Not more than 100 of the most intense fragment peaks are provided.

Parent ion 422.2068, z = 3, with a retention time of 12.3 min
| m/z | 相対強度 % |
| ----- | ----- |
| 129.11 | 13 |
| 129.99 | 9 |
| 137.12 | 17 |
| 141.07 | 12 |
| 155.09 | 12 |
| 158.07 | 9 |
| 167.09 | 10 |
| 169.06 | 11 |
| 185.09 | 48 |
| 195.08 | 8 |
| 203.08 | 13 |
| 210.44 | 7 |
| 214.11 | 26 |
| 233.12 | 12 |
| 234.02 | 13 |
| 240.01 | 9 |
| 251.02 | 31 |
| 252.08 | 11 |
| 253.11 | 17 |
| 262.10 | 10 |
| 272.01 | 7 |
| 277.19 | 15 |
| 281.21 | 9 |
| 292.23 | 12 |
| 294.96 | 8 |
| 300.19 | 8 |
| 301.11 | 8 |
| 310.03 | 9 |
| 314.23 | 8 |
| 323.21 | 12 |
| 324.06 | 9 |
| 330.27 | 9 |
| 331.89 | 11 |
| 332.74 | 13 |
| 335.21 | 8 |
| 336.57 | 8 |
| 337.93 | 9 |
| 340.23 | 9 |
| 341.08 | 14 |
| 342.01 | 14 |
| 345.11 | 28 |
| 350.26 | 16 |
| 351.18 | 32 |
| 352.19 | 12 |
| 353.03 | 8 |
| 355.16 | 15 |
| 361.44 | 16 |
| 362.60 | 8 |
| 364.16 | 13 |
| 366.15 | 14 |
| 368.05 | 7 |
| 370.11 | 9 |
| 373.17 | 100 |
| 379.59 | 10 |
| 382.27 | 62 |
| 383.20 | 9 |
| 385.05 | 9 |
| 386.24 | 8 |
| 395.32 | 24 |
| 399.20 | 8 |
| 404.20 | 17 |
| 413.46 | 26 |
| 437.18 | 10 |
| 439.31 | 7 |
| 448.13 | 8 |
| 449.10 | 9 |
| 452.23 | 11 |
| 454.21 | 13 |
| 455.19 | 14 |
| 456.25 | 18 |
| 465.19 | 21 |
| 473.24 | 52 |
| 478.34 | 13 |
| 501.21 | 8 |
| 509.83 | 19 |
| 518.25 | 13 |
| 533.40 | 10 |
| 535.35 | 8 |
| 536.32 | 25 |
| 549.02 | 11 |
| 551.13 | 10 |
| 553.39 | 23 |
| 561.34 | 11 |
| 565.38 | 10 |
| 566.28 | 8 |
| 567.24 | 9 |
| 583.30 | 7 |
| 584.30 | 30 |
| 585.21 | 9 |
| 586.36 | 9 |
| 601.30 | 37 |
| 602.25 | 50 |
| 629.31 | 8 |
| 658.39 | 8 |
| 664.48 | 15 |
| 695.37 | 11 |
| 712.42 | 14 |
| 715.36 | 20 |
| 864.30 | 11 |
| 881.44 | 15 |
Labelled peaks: 185.09 is y1+ +R(+10); 345.11 is y2+ +C(cam); 473.24 is y3+ +Q; 601.30 is y4+ +Q; 350.26 is b3+ +VLH; 465.19 is b4+ +D; 233.12 is b4++; 536.32 is b5+ +A; 332.74 is b6++ +Q; 167.09 is y1-H2O+; 455.19 is y3-H2O+; 456.25 is y3-NH3+; 584.30 is y4-NH3+; 195.08 is b2-H2O+; 585.21 is y4-NH3+ isotope
Proposed peptide: VLHDAQQQC(cam)R(+10) (0.99)
Formula: C44[13C]6H83N15[15N]4O17S
Calculated mass: 1263.6018 Da
Precursor error: -2.5 ppm
Bond coverage: 7 of 9
From protein: 2-hydroxyacyl-CoA lyase 2 (ILVBL, A1L0T0)
Organism: Homo sapiens
Neutral mass: 1263.599 Da

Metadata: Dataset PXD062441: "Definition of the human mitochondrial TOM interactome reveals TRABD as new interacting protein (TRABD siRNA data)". Taxon: Homo sapiens. The protease here was trypsin. Note that the data were acquired on Orbitrap Ascend with HCD fragmentation. Fragment masses are of low resolution, good to about 0.5 m/z.